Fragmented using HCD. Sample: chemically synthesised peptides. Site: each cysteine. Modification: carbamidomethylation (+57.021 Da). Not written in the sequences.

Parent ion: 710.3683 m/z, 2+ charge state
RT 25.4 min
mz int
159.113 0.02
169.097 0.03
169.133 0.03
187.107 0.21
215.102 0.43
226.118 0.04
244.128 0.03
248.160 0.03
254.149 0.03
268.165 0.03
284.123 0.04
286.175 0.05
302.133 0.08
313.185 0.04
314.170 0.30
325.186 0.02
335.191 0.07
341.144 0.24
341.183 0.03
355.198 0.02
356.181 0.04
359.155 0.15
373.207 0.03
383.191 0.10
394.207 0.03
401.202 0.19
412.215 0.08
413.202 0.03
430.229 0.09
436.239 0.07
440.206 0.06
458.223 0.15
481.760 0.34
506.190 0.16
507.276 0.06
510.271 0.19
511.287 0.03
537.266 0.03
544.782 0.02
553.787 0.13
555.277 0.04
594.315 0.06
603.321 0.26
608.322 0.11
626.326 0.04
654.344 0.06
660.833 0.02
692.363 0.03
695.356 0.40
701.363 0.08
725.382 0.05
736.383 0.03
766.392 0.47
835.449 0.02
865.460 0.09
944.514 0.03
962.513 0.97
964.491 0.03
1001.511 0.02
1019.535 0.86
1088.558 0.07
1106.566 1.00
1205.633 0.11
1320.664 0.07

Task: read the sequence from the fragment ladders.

The precursor appears at m/z 710.3683 with charge 2+; its neutral mass is 1418.722 Da.

Here is the y series, read from the C-terminus and starting from water plus a proton (19.018):
y2 248.160: +229.142 = possibly K + T
y3 335.191: +87.031 = S
y4 436.239: +101.048 = T
y5 507.276: +71.037 = A
y6 608.322: +101.046 = T
y7 695.356: +87.034 = S
y8 766.392: +71.036 = A
y9 865.460: +99.068 = V
y10 962.513: +97.053 = P
y11 1019.535: +57.022 = G
y12 1106.566: +87.031 = S
y13 1205.633: +99.067 = V
y14 1320.664: +115.031 = D
End of the y ladder to MH+: 99.07 = V

b series, N-terminal residue first, counted from a proton (1.007):
b2 215.102: +214.095 = possibly D + V
b3 314.170: +99.068 = V
b4 401.202: +87.032 = S
b5 458.223: +57.021 = G
b6 555.277: +97.054 = P
b7 654.344: +99.067 = V
b8 725.382: +71.038 = A

Result: VDVSGPVASTATS<229.142>, incomplete where a mass is shown.

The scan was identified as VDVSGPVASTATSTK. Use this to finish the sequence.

229.142 Da is TK, whose residues add up to 229.143.
Whole peptide: calculated 1418.725 Da, measured 1418.722.

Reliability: confident
Assigned peaks:
187.107 → a2
215.102 → b2
226.118 → int VSG-H2O
244.128 → int VSG
248.160 → y2
254.149 → int GPV
268.165 → int PVA
284.123 → int DVS-H2O
286.175 → a3
302.133 → int DVS
314.170 → b3
325.186 → int GPVA
335.191 → y3
341.183 → int VSGP
355.198 → int PVAS
359.155 → int DVSG
373.207 → a4
383.191 → b4-H2O
401.202 → b4
430.229 → a5
436.239 → y4
458.223 → b5
481.760 → y10++
507.276 → y5
510.271 → y11++
537.266 → b6-H2O
544.782 → y12-H2O++
553.787 → y12++
555.277 → b6
594.315 → y13-H2O++
603.321 → y13++
608.322 → y6
654.344 → b7
660.833 → y14++
695.356 → y7
701.363 → parent-H2O++
725.382 → b8
766.392 → y8
865.460 → y9
962.513 → y10
1019.535 → y11
1088.558 → y12-H2O
1106.566 → y12
1205.633 → y13
1320.664 → y14